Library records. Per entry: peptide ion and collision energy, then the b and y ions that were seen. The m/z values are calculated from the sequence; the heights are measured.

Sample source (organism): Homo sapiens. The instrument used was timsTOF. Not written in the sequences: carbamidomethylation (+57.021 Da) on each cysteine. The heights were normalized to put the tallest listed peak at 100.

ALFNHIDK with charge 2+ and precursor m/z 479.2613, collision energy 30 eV
262.140 : 6 <y2> / 375.224 : 21 <y3> / 512.283 : 100 <y4> / 626.326 : 77 <y5> / 696.383 : 39 <b6> / 773.394 : 80 <y6> / 886.478 : 28 <y7>

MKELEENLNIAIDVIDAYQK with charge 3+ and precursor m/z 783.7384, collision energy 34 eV
389.185 : 58 <b3> / 418.729 : 73 <y7++> / 437.702 : 52 <b7++> / 438.235 : 19 <y3> / 509.272 : 59 <y4> / 532.785 : 44 <y9++> / 551.266 : 51 <b9++> / 607.808 : 34 <b10++> / 624.299 : 100 <y5> / 631.312 : 61 <b5> /
643.326 : 48 <b11++> / 699.869 : 45 <b12++> / 737.383 : 54 <y6> / 738.409 : 35 <y13++> / 757.382 : 44 <b13++> / 760.355 : 32 <b6> / 806.916 : 67 <b14++> / 836.451 : 42 <y7> / 874.398 : 21 <b7> / 951.478 : 45 <y8> /
987.482 : 11 <b8> / 1064.562 : 49 <y9> / 1101.525 : 52 <b9> / 1135.599 : 38 <y10> / 1214.609 : 33 <b10> / 1248.683 : 12 <y11> / 1285.646 : 9 <b11>

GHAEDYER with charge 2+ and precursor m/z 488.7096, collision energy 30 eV
304.162 : 16 <y2> / 467.225 : 17 <y3> / 582.252 : 32 <y4> / 711.294 : 18 <y5> / 782.332 : 100 <y6> / 802.300 : 14 <b7>

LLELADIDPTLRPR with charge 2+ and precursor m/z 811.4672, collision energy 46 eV
356.218 : 91 <b3> / 428.273 : 35 <y3> / 469.302 : 32 <b4> / 540.339 : 58 <b5> / 541.357 : 60 <y4> / 642.405 : 36 <y5> / 655.366 : 47 <b6> / 739.457 : 100 <y6> / 768.450 : 33 <b7> / 854.484 : 28 <y7> /
883.477 : 56 <b8> / 967.568 : 27 <y8> / 1153.632 : 15 <y10> / 1266.716 : 44 <y11>

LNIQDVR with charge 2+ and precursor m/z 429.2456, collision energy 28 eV
228.134 : 31 <b2> / 274.187 : 48 <y2> / 389.214 : 33 <y3> / 517.273 : 88 <y4> / 630.357 : 60 <y5> / 744.400 : 100 <y6>

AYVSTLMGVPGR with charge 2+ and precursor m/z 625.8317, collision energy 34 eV
235.108 : 24 <b2> / 329.193 : 79 <y3> / 334.176 : 23 <b3> / 421.208 : 13 <b4> / 428.262 : 26 <y4> / 485.283 : 66 <y5> / 522.256 : 17 <b5> / 616.324 : 90 <y6> / 635.340 : 6 <b6> / 729.408 : 100 <y7> /
766.380 : 26 <b7> / 823.402 : 16 <b8> / 830.455 : 42 <y8> / 917.487 : 70 <y9> / 922.470 : 19 <b9> / 1016.556 : 54 <y10> / 1019.523 : 12 <b10>

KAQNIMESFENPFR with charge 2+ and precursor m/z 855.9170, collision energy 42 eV
328.198 : 56 <b3> / 419.240 : 100 <y3> / 533.283 : 49 <y4> / 555.325 : 47 <b5> / 809.394 : 67 <y6> / 815.408 : 37 <b7> / 896.426 : 76 <y7> / 1025.469 : 41 <y8> / 1156.509 : 52 <y9> / 1269.593 : 57 <y10>

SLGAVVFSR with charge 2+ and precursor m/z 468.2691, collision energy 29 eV
258.145 : 38 <b3> / 329.182 : 34 <b4> / 409.219 : 75 <y3> / 508.288 : 56 <y4> / 607.356 : 96 <y5> / 678.393 : 42 <y6> / 735.415 : 100 <y7>

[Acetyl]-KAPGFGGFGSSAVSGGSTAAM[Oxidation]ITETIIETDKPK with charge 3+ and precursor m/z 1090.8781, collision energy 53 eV
431.216 : 100 <b9++> / 472.277 : 79 <y8++> / 487.287 : 26 <y4> / 587.322 : 50 <y10++> / 588.335 : 40 <y5> / 717.378 : 51 <y6> / 830.462 : 49 <y7> / 833.397 : 31 <b19++> / 943.546 : 39 <y8> / 998.975 : 50 <b22++> /
1035.489 : 60 <b11> / 1173.636 : 36 <y10> / 1274.684 : 29 <y11> / 1387.768 : 74 <y12>

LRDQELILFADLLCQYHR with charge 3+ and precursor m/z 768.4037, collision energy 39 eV
312.178 : 58 <y2> / 378.206 : 43 <b6++> / 385.219 : 71 <b3> / 434.748 : 39 <b7++> / 438.711 : 62 <y6++> / 475.241 : 80 <y3> / 552.766 : 47 <y8++> / 564.824 : 49 <b9++> / 588.285 : 34 <y9++> / 600.343 : 60 <b10++> /
603.300 : 26 <y4> / 642.321 : 39 <b5> / 661.819 : 46 <y10++> / 714.398 : 31 <b12++> / 755.405 : 63 <b6> / 763.330 : 100 <y5> / 850.956 : 67 <b14++> / 868.489 : 19 <b7> / 876.414 : 65 <y6> / 981.573 : 17 <b8> /
989.499 : 18 <y7> / 996.517 : 6 <b16++> / 1095.560 : 31 <y17++> / 1104.526 : 45 <y8> / 1128.641 : 38 <b9> / 1314.705 : 11 <b11> / 1322.631 : 19 <y10>

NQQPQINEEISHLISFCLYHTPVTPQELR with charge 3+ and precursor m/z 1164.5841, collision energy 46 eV
243.109 : 86 <b2> / 371.167 : 31 <b3> / 709.363 : 44 <b6> / 807.409 : 100 <y13++> / 939.526 : 64 <y8> / 1037.543 : 76 <y17++> / 1040.573 : 46 <y9>

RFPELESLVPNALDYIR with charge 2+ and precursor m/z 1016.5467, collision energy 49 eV
451.266 : 70 <y3> / 530.272 : 100 <b4> / 566.293 : 75 <y4> / 643.356 : 66 <b5> / 772.399 : 48 <b6> / 961.510 : 32 <y8> / 1071.583 : 14 <b9> / 1260.695 : 62 <y11> / 1502.821 : 33 <y13>

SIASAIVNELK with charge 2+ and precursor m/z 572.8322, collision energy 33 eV
272.160 : 71 <b3> / 359.193 : 96 <b4> / 430.230 : 62 <b5> / 503.282 : 81 <y4> / 602.351 : 82 <y5> / 715.435 : 88 <y6> / 786.472 : 100 <y7> / 873.504 : 65 <y8> / 944.541 : 47 <y9> / 1057.625 : 68 <y10>

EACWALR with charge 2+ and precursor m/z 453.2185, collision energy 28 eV
288.203 : 48 <y2> / 359.240 : 100 <y3> / 545.319 : 84 <y4> / 705.350 : 46 <y5> / 776.387 : 25 <y6>